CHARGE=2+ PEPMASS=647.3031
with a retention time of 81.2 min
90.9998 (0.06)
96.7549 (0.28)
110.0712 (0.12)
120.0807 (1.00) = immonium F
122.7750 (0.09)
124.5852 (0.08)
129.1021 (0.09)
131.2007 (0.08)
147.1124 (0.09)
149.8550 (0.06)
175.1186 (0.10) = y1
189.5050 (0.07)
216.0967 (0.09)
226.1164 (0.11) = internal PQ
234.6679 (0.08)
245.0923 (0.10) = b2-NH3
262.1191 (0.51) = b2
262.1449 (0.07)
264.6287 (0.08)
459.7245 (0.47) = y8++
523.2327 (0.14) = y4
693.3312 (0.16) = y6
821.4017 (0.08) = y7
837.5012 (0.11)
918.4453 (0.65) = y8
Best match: FNNPQGITC(cam)SR (confident, 99%)
PTMs: carbamidomethylation on C9; Chemical formula: C53H84N18O18S; Calculated mass: 1292.5932 Da; Backbone bonds with an ion: 6 of 10; From protein: Thioredoxin-like fold domain-containing protein (TRIADDRAFT_11855, B3S2S5); Precursor neutral mass: 1292.592 Da; Residues whose order the peaks leave open: F1-N2, G6-I7, T8-S10

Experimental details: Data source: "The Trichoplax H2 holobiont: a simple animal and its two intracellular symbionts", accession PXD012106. organism=Trichoplax sp. H2. Sample conditions: material: whole animals. The digesting enzyme was trypsin. The mass spectrometer used was Q Exactive, with HCD as the fragmentation method.